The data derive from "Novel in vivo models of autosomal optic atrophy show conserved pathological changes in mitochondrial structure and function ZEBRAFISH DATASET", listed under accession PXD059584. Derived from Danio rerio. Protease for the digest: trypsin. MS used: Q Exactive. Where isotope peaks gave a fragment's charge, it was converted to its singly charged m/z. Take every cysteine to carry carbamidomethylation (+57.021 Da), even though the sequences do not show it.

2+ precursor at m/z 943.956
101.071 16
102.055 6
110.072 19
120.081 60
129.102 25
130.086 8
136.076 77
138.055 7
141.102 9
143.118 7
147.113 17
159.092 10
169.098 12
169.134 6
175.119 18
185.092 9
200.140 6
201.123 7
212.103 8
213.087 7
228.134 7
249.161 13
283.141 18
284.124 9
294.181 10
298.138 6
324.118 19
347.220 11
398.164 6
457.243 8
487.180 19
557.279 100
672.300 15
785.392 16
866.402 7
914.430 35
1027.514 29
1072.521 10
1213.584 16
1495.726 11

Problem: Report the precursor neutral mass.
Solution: 1885.897 Da; that is (m/z − 1.00728) times 2.

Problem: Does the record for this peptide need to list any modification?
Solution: Modifications to report: none.

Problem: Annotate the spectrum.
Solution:
- 175.119: y1 +R
- 557.279: y5
- 672.300: y6 +D
- 785.392: y7 +I
- 914.430: y8 +E
- 1027.514: y9 +L
- 1213.584: y10 +W
- 1495.726: y13 +PAN
- 249.161: a2
- 141.102: internal PA-CO
- 169.098: internal PA
- 185.092: internal DP-CO
- 212.103: internal PN
- 213.087: internal DP
- 283.141: internal PAN
- 284.124: internal DPA
- 398.164: internal DPAN
- 102.055: Imm-E
- 136.076: Imm-Y
- 159.092: Imm-W

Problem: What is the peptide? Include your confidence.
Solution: LYDPANWLEIDPNNGR
Certainty: firm, 99%
Close rivals: nothing close

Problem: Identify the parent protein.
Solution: Cadherin-2 (cdh2, Q90275), residues 524 to 539.

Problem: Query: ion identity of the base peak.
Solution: m/z 557.279 is labelled y5, which refers to the last 5 residues (PNNGR), charge 1+.

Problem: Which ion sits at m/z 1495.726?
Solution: The annotation at m/z 1495.726 is y13, which stands for the last 13 residues (PANWLEIDPNNGR), charge 1+.

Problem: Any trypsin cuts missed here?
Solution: No site was missed.